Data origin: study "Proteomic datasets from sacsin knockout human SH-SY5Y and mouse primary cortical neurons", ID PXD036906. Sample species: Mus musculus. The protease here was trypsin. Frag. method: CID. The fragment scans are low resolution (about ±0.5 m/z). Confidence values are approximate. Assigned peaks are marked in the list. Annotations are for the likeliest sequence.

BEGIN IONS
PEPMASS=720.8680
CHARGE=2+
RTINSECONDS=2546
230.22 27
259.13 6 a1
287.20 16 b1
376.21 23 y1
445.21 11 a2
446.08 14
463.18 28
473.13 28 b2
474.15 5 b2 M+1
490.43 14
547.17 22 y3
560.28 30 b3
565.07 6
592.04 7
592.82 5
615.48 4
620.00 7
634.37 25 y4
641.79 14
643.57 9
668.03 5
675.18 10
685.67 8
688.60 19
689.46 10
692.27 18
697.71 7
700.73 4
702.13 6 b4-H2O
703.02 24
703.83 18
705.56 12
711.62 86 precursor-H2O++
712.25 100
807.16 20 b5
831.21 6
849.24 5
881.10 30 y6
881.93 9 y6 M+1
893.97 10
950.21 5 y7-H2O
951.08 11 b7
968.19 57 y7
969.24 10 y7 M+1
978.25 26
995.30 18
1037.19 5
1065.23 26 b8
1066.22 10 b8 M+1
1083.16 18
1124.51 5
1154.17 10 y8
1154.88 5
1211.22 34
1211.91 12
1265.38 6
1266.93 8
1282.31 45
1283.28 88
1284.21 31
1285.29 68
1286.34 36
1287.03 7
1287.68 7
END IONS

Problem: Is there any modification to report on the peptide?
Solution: Yes, it is modified: a TMT 6/10/11-plex tag on the N-terminus, carbamidomethylation on C4 and a TMT 6/10/11-plex tag on K9.

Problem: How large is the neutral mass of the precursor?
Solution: 1439.721 Da [(m/z − 1.00728) × 2].

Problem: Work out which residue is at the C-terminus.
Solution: Lysine, symbol K.

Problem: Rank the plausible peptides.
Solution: (+229.16)-GWSC(+57.02)SSGNK(+229.16)
Conf.: 0.99

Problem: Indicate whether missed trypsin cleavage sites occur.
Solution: No.

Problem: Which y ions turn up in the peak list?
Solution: y1, y3, y4, y6, y7 and y8.

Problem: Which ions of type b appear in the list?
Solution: b1, b2, b3, b5, b7 and b8.